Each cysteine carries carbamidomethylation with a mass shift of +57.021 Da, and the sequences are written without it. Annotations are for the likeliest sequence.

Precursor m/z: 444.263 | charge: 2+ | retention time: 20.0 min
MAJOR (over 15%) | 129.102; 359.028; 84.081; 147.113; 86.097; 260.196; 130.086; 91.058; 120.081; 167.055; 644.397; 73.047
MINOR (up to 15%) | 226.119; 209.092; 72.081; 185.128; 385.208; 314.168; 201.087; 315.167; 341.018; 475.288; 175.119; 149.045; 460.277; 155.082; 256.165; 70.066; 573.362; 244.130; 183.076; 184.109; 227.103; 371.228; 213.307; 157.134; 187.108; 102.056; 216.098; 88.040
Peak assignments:
m/z 147.113: y1 +K
m/z 260.196: y2 +L
m/z 460.277: y4 +AE
m/z 573.362: y5 +L
m/z 644.397: y6 +A
m/z 244.130: b2 +DK
m/z 315.167: b3 +A
m/z 129.102: y1-H2O
m/z 130.086: y1-NH3
m/z 371.228: y3-H2O
m/z 226.119: b2-H2O
m/z 227.103: b2-NH3
m/z 88.040: a1
m/z 256.165: internal-ALA
m/z 385.208: internal-ALAE
m/z 84.081: Imm-K-NH3
m/z 86.097: Imm-L/I
m/z 102.056: Imm-E
Peptide call: DKALAELK
Conf.: 0.99
Runners-up: none
Modifications: none
Chemical formula: C39H70N10O13
Calculated mass: 886.5124 Da
Matched intensity: 57%
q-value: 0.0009
Observed mass: 886.511 Da
Residues whose order the peaks leave open: D1-K2, A5-E6

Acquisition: The sample comes from Hyphomicrobium sp. MC8b. Digest: trypsin. The mass spectrometer was Q Exactive HF.